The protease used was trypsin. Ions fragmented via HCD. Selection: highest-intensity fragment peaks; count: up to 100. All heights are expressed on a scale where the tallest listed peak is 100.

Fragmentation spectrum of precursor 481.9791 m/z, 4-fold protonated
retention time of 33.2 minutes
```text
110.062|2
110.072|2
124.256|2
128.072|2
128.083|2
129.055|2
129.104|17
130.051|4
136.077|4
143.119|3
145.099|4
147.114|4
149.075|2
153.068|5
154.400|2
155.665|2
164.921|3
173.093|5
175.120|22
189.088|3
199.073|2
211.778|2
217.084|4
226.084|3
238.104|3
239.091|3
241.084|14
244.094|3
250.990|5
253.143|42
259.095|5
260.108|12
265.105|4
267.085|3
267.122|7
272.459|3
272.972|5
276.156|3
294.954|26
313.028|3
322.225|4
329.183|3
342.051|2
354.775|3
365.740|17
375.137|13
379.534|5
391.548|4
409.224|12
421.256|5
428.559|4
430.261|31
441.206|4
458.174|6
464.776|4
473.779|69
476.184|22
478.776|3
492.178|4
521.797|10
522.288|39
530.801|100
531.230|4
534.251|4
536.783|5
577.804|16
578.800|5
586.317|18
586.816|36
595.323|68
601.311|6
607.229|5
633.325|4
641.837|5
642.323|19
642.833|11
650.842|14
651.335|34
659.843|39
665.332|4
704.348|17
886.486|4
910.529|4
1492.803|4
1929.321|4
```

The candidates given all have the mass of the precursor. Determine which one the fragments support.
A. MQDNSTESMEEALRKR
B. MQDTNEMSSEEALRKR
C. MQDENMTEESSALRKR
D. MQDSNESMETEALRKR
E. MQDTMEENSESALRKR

MQDTMEENSESALRKR, labeled E.

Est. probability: 99%
Ions assigned: y1 = 175.120, int(DT-CO) = 189.088, int(DT-H2O) = 199.073, int(DT) = 217.084, int(EE-H2O) = 241.084, int(QD) = 244.094, int(EE) = 259.095, b2 = 260.108, y5²⁺ = 322.225, y6²⁺ = 365.740, b3 = 375.137, y7-H2O²⁺ = 421.256, y7²⁺ = 430.261, b4-H2O = 458.174, y8-H2O²⁺ = 464.776, y8²⁺ = 473.779, b4 = 476.184, y9-H2O²⁺ = 521.797, y9-NH3²⁺ = 522.288, y9²⁺ = 530.801, y10-H2O²⁺ = 586.317, y10²⁺ = 595.323, b5 = 607.229, y11-H2O²⁺ = 650.842, y11-NH3²⁺ = 651.335, y11²⁺ = 659.843